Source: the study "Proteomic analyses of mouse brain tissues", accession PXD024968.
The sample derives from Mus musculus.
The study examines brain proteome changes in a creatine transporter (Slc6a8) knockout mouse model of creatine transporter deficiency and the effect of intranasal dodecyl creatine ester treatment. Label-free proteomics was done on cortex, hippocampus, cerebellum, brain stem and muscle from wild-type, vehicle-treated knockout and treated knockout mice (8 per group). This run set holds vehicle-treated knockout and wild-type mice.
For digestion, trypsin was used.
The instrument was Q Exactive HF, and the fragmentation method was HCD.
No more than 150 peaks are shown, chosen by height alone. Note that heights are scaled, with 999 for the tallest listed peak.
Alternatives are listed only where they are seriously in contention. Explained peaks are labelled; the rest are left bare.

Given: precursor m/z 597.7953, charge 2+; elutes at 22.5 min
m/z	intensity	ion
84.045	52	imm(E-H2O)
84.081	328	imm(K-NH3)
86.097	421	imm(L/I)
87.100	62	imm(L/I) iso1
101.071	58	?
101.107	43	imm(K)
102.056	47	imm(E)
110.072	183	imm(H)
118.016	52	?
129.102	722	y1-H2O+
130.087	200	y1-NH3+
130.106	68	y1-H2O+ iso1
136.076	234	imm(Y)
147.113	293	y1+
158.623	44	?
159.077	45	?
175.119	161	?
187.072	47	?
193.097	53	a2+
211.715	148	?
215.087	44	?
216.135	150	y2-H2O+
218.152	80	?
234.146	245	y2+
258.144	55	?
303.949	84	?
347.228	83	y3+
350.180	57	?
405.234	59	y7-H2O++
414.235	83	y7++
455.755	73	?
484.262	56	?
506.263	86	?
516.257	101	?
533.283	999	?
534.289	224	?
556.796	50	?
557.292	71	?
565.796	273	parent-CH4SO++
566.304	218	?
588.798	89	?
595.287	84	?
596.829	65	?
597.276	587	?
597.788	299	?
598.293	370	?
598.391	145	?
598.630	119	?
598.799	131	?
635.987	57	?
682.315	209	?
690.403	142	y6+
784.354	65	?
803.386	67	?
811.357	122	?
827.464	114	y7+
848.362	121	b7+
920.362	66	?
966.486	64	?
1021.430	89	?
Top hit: YGM[Oxidation]HTLEISK
Estimated confidence: confident, 99%
Modifications: oxidation on M3; Molecular formula: C52H83N13O17S; Matched intensity: 42%; Backbone bonds with an ion: 5 of 9; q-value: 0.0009; Protein match: Myomesin-1 (Myom1, Q62234); Protein positions: 313-322; Observed mass: 1193.576 Da